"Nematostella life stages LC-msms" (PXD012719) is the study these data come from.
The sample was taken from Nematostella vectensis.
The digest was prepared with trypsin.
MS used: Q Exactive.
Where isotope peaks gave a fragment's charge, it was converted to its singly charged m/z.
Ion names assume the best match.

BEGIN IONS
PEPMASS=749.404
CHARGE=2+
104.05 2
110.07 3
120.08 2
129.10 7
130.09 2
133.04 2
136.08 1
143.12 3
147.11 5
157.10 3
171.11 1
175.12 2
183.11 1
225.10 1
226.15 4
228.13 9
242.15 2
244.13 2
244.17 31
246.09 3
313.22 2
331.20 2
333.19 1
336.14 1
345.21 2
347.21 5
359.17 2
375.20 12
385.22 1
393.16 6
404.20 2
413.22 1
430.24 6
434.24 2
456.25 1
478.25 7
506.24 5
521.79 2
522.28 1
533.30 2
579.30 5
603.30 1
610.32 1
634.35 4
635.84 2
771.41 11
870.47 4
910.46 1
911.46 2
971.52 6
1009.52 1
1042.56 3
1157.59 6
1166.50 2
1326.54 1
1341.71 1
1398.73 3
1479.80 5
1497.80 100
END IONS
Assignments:
mz,ion
110.07,immonium H
129.10,a2
157.10,b2
175.12,y1
228.13,b3
242.15,internal-GAL
333.19,y3
434.24,y4
456.25,b5
521.79,y10 2+
533.30,y5
579.30,y11 2+
610.32,b7-H2O
634.35,y6
635.84,y12 2+
771.41,y7
870.47,y8
971.52,y9
1042.56,y10
1157.59,y11
1341.71,y13
1398.73,y14
1497.80,precursor
Candidate sequences: {"VGALDATVHTVTASR": "confident, 99%"}
Modified residues: none
Theoretical neutral mass: 1496.7947 Da
Backbone bonds with an ion: 13 of 14
Protein: protein disulfide-isomerase (NEMVEDRAFT_v1g117546, A7SGL1)
Location: 201-215
Taxon: Nematostella vectensis
Order taken from the database: A13-S14